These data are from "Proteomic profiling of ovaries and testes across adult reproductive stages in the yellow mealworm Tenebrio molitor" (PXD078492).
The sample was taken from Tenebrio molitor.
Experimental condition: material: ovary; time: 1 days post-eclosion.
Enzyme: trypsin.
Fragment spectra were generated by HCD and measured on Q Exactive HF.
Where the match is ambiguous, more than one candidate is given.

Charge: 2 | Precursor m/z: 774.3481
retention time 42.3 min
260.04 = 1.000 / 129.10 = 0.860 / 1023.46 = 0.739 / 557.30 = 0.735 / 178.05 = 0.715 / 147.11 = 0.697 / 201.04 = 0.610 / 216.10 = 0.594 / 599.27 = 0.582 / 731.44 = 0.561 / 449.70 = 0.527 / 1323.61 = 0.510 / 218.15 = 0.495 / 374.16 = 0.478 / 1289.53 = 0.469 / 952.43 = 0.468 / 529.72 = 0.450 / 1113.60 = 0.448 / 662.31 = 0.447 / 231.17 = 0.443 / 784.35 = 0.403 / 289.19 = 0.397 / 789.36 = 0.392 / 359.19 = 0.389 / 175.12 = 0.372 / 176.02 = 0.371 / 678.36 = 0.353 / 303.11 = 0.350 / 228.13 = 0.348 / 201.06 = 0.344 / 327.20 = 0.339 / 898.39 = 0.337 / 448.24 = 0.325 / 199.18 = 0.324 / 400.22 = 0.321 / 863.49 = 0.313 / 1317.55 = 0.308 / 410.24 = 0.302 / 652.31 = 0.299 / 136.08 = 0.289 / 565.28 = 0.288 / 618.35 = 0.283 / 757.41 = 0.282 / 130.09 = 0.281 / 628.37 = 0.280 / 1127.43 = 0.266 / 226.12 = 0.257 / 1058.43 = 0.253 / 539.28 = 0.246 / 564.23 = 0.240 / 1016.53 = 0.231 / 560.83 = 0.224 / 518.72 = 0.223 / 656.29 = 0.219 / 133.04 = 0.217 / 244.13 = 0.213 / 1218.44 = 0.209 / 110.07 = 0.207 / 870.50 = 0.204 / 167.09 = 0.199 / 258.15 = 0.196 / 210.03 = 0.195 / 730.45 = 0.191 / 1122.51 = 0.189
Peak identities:
231.17	y_2 +LV
374.16	b_3 +RGC(+57.02)
599.27	b_5 +PQ
656.29	b_6 +G
784.35	b_7 +Q
898.39	b_8 +N
449.70	b_8++
1058.43	b_9 +C(+57.02)
529.72	b_9++
133.04	imm(C(cam))
Interpretation: RGC(+57.02)PQGQNC(+57.02)C(+57.02)VLV, confident, 99%
Modified residues: carbamidomethylation on C3, carbamidomethylation on C9 and carbamidomethylation on C10 | Theoretical neutral mass: 1546.6803 Da | Mass error: +0.9 ppm | Matched intensity: 16% | Backbone bonds with an ion: 7 of 12 | Protein match: Small ribosomal subunit protein eS6 (GEV33_009959, A0A8J6HDN0) | Position in protein: 309-321 | Species: Tenebrio molitor | Neutral mass: 1546.682 Da | Order not fixed by the main ion series: R1-C3, P4-Q5, C10-V11, L12-V13